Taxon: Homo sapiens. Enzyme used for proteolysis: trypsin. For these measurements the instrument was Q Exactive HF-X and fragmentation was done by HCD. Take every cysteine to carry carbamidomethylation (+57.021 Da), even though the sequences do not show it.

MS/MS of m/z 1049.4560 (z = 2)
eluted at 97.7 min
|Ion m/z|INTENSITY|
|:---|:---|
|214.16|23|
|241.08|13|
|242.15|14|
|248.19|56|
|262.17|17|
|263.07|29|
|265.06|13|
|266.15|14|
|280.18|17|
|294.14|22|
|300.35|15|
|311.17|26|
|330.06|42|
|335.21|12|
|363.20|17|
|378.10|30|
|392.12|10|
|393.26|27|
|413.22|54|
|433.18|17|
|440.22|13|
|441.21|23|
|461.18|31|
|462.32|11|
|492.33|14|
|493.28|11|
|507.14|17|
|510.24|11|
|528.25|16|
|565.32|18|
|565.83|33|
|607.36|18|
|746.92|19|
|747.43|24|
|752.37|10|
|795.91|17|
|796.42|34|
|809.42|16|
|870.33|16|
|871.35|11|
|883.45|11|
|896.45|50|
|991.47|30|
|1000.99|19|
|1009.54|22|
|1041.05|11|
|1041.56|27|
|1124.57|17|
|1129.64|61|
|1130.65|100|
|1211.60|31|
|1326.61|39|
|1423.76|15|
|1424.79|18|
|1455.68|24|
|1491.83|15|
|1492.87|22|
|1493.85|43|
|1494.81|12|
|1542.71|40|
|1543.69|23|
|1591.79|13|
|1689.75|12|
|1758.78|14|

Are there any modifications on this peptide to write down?
Yes. Mods: phosphorylation on S3 and a SILAC label on K18.

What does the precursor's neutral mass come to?
Applying (m/z − 1.00728) × 2 yields 2096.897 Da.

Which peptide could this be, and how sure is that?
QLS[Phospho]FSEDSDLSSDDVLEK[Label:2H(4)] [confident, 99%]

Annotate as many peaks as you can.
y2+ = 280.18; y3+ = 393.26; y4+ = 492.33; y5+ = 607.36; y7+ = 809.42; y8+ = 896.45; y9+ = 1009.54; y10+ = 1124.57; y11+ = 1211.60; y13+ = 1455.68; y14+ = 1542.71; y15+ = 1689.75; b2+ = 242.15; y2-H2O+ = 262.17; y16-H3PO4+ = 1758.78; b3-H3PO4+ = 311.17; b3-NH3+ = 392.12; a2+ = 214.16

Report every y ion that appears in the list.
y2, y3, y4, y5, y7, y8, y9, y10, y11, y13, y14 and y15.